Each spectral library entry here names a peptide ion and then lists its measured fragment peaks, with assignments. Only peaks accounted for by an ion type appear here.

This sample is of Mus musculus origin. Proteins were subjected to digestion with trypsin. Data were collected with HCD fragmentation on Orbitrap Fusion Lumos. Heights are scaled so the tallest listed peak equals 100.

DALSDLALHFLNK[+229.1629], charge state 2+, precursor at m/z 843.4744
120.08 4 immonium F
157.13 4 internal AL-CO
159.08 11 a2
185.13 4 internal AL
187.07 24 b2
201.12 5 internal LS
223.16 4 internal LH-CO
229.12 5 internal DL
230.17 50 whole tag
251.15 13 internal LH
257.14 13 internal HF-CO
272.16 5 a3
285.13 16 internal HF
298.14 12 internal LSD-H2O
300.16 36 b3
316.15 25 internal LSD
322.19 9 internal ALH
369.18 10 b4-H2O
376.28 36 y1
387.19 22 b4
398.22 11 internal LHF
469.26 4 internal ALHF
473.29 5 y2-NH3
484.20 17 b5-H2O
490.32 65 y2
502.22 20 b5
587.30 5 a6
597.29 5 b6-H2O
603.40 83 y3
615.30 14 b6
668.33 6 b7-H2O
686.34 19 b7
750.47 100 y4
870.51 4 y5-NH3
887.53 57 y5
936.48 6 b9
1000.61 18 y6
1071.65 11 y7
P(correct): 0.99